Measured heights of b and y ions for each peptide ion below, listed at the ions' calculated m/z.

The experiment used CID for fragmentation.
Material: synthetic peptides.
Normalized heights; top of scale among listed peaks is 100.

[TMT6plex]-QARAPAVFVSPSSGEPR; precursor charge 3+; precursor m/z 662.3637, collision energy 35
Mz 229.622 Int 2.3 [y4++]
Mz 272.172 Int 46.0 [y2]
Mz 273.138 Int 6.9 [y5++]
Mz 293.187 Int 5.7 [b3++]
Mz 328.706 Int 3.4 [b4++]
Mz 358.229 Int 3.4 [b1]
Mz 365.180 Int 8.0 [y7++]
Mz 377.232 Int 3.4 [b5++]
Mz 401.214 Int 2.3 [y3]
Mz 408.696 Int 2.3 [y8++]
Mz 412.751 Int 6.9 [b6++]
Mz 429.266 Int 3.4 [b2]
Mz 458.236 Int 8.0 [y4]
Mz 462.285 Int 14.9 [b7++]
Mz 531.764 Int 2.3 [y10++]
Mz 535.819 Int 28.7 [b8++]
Mz 545.268 Int 9.2 [y5]
Mz 581.299 Int 6.9 [y11++]
Mz 585.367 Int 49.4 [b3]
Mz 628.869 Int 48.3 [b10++]
Mz 632.300 Int 26.4 [y6]
Mz 677.396 Int 4.6 [b11++]
Mz 700.862 Int 3.4 [y14++]
Mz 720.912 Int 9.2 [b12++]
Mz 729.353 Int 35.6 [y7]
Mz 753.457 Int 3.4 [b5]
Mz 764.428 Int 9.2 [b13++]
Mz 778.913 Int 4.6 [y15++]
Mz 792.938 Int 16.1 [b14++]
Mz 814.431 Int 8.0 [y16++]
Mz 816.385 Int 33.3 [y8]
Mz 824.494 Int 9.2 [b6]
Mz 857.460 Int 100.0 [b15++]
Mz 905.986 Int 5.7 [b16++]
Mz 915.453 Int 39.1 [y9]
Mz 923.562 Int 9.2 [b7]
Mz 1062.521 Int 4.6 [y10]
Mz 1070.631 Int 5.7 [b8]
Mz 1169.699 Int 8.0 [b9]
Mz 1256.731 Int 9.2 [b10]

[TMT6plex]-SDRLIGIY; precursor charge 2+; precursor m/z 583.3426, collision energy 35
Mz 182.081 Int 4.9 [y1]
Mz 295.165 Int 20.7 [y2]
Mz 317.202 Int 2.4 [b1]
Mz 351.211 Int 8.5 [b4++]
Mz 352.187 Int 2.4 [y3]
Mz 407.753 Int 9.8 [b5++]
Mz 432.229 Int 35.4 [b2]
Mz 436.264 Int 58.5 [b6++]
Mz 465.271 Int 1.2 [y4]
Mz 492.806 Int 100.0 [b7++]
Mz 588.330 Int 2.4 [b3]
Mz 701.414 Int 2.4 [b4]
Mz 734.456 Int 36.6 [y6]
Mz 814.498 Int 4.9 [b5]
Mz 849.483 Int 3.7 [y7]
Mz 871.520 Int 11.0 [b6]
Mz 984.604 Int 7.3 [b7]

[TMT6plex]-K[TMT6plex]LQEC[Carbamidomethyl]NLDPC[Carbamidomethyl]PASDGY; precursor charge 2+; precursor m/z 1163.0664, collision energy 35
Mz 609.251 Int 23.8 [y6]
Mz 730.403 Int 38.1 [b8++]
Mz 858.944 Int 9.5 [b10++]
Mz 866.335 Int 33.3 [y8]
Mz 942.989 Int 4.8 [b12++]
Mz 957.613 Int 9.5 [b4]
Mz 981.362 Int 23.8 [y9]
Mz 1044.019 Int 28.6 [b14++]
Mz 1072.529 Int 4.8 [b15++]
Mz 1117.644 Int 33.3 [b5]
Mz 1231.687 Int 9.5 [b6]
Mz 1344.771 Int 14.3 [b7]
Mz 1459.798 Int 100.0 [b8]
Mz 1716.881 Int 4.8 [b10]

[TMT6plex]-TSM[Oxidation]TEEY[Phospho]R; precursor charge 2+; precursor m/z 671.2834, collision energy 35
Mz 331.218 Int 22.0 [b1]
Mz 338.621 Int 8.0 [y4++]
Mz 389.144 Int 2.0 [y5++]
Mz 418.250 Int 100.0 [b2]
Mz 547.191 Int 41.0 [y3]
Mz 565.285 Int 15.0 [b3]
Mz 676.234 Int 2.0 [y4]
Mz 777.281 Int 33.0 [y5]
Mz 795.376 Int 41.0 [b5]
Mz 924.418 Int 68.0 [b6]
Mz 1011.349 Int 22.0 [y7]
Mz 1167.448 Int 21.0 [b7]

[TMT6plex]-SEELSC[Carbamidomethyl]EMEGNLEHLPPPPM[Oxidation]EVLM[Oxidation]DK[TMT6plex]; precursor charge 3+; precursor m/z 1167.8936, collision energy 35
Mz 376.276 Int 6.5 [y1]
Mz 446.245 Int 2.2 [b2]
Mz 490.270 Int 1.1 [y6++]
Mz 491.303 Int 2.2 [y2]
Mz 575.287 Int 3.3 [b3]
Mz 638.338 Int 1.1 [y3]
Mz 660.841 Int 15.2 [y9++]
Mz 688.371 Int 3.3 [b4]
Mz 709.367 Int 4.3 [y10++]
Mz 751.422 Int 2.2 [y4]
Mz 757.893 Int 20.7 [y11++]
Mz 775.404 Int 2.2 [b5]
Mz 814.435 Int 3.3 [y12++]
Mz 850.491 Int 4.3 [y5]
Mz 882.965 Int 2.2 [y13++]
Mz 935.434 Int 5.4 [b6]
Mz 937.909 Int 100.0 [b14++]
Mz 947.486 Int 3.3 [y14++]
Mz 979.533 Int 4.3 [y6]
Mz 994.451 Int 83.7 [b15++]
Mz 1004.028 Int 7.6 [y15++]
Mz 1042.977 Int 8.7 [b16++]
Mz 1064.477 Int 8.7 [b7]
Mz 1089.560 Int 4.3 [y17++]
Mz 1091.503 Int 4.3 [b17++]
Mz 1126.569 Int 10.9 [y7]
Mz 1140.030 Int 7.6 [b18++]
Mz 1188.556 Int 1.1 [b19++]
Mz 1195.517 Int 5.4 [b8]
Mz 1219.602 Int 1.1 [y19++]
Mz 1223.621 Int 2.2 [y8]
Mz 1320.674 Int 6.5 [y9]
Mz 1324.560 Int 7.6 [b9]
Mz 1326.595 Int 3.3 [b21++]
Mz 1364.139 Int 1.1 [y21++]
Mz 1376.129 Int 2.2 [b22++]
Mz 1381.581 Int 2.2 [b10]
Mz 1407.655 Int 1.1 [y22++]
Mz 1417.727 Int 7.6 [y10]
Mz 1432.671 Int 3.3 [b23++]
Mz 1464.197 Int 1.1 [y23++]
Mz 1495.624 Int 4.3 [b11]
Mz 1514.780 Int 52.2 [y11]
Mz 1528.718 Int 1.1 [y24++]
Mz 1563.703 Int 5.4 [b25++]
Mz 1608.708 Int 4.3 [b12]
Mz 1627.864 Int 3.3 [y12]
Mz 1737.751 Int 15.2 [b13]
Mz 1874.810 Int 3.3 [b14]
Mz 1987.894 Int 14.1 [b15]

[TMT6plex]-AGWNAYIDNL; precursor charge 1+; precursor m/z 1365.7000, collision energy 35
Mz 544.308 Int 6.0 [b3]
Mz 658.351 Int 17.0 [b4]
Mz 729.388 Int 24.0 [b5]
Mz 892.451 Int 46.0 [b6]
Mz 1005.536 Int 35.0 [b7]
Mz 1120.562 Int 100.0 [b8]
Mz 1234.605 Int 25.0 [b9]

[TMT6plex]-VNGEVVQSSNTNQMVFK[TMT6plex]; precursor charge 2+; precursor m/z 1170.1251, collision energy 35
Mz 329.239 Int 3.0 [b1]
Mz 376.276 Int 29.0 [y1]
Mz 443.282 Int 16.0 [b2]
Mz 500.303 Int 13.0 [b3]
Mz 523.344 Int 72.0 [y2]
Mz 622.413 Int 36.0 [y3]
Mz 629.346 Int 100.0 [b4]
Mz 728.414 Int 99.0 [b5]
Mz 753.453 Int 30.0 [y4]
Mz 827.482 Int 83.0 [b6]
Mz 881.512 Int 17.0 [y5]
Mz 955.541 Int 85.0 [b7]
Mz 995.555 Int 21.0 [y6]
Mz 1006.009 Int 1.0 [y16++]
Mz 1042.573 Int 27.0 [b8]
Mz 1096.602 Int 20.0 [y7]
Mz 1129.605 Int 22.0 [b9]
Mz 1210.645 Int 24.0 [y8]
Mz 1243.648 Int 19.0 [b10]
Mz 1297.677 Int 39.0 [y9]
Mz 1344.696 Int 11.0 [b11]
Mz 1384.709 Int 70.0 [y10]
Mz 1458.739 Int 15.0 [b12]
Mz 1512.768 Int 51.0 [y11]
Mz 1586.797 Int 16.0 [b13]
Mz 1611.836 Int 50.0 [y12]
Mz 1710.905 Int 18.0 [y13]
Mz 1717.838 Int 19.0 [b14]
Mz 1816.906 Int 27.0 [b15]
Mz 1839.947 Int 4.0 [y14]
Mz 1896.969 Int 8.0 [y15]
Mz 1963.974 Int 16.0 [b16]

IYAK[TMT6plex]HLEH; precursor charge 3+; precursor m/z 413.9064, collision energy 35
Mz 156.077 Int 16.0 [y1]
Mz 268.135 Int 8.0 [y4++]
Mz 277.155 Int 17.0 [b2]
Mz 285.119 Int 7.0 [y2]
Mz 348.192 Int 9.0 [b3]
Mz 353.228 Int 12.0 [b4++]
Mz 398.203 Int 40.0 [y3]
Mz 421.758 Int 6.0 [b5++]
Mz 446.764 Int 19.0 [y5++]
Mz 478.300 Int 11.0 [b6++]
Mz 482.282 Int 100.0 [y6++]
Mz 535.262 Int 20.0 [y4]
Mz 542.821 Int 49.0 [b7++]
Mz 563.814 Int 99.0 [y7++]
Mz 705.450 Int 4.0 [b4]

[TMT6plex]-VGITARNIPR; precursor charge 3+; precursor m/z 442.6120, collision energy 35
Mz 175.119 Int 15.4 [y1]
Mz 272.172 Int 25.6 [y2]
Mz 328.204 Int 2.6 [y5++]
Mz 329.239 Int 7.7 [b1]
Mz 363.722 Int 7.7 [y6++]
Mz 385.256 Int 15.4 [y3]
Mz 386.260 Int 23.1 [b2]
Mz 414.269 Int 37.2 [b6++]
Mz 471.290 Int 76.9 [b7++]
Mz 499.299 Int 100.0 [y4]
Mz 527.832 Int 44.9 [b8++]
Mz 576.359 Int 30.8 [b9++]
Mz 600.392 Int 19.2 [b4]
Mz 671.429 Int 10.3 [b5]
Mz 726.437 Int 1.3 [y6]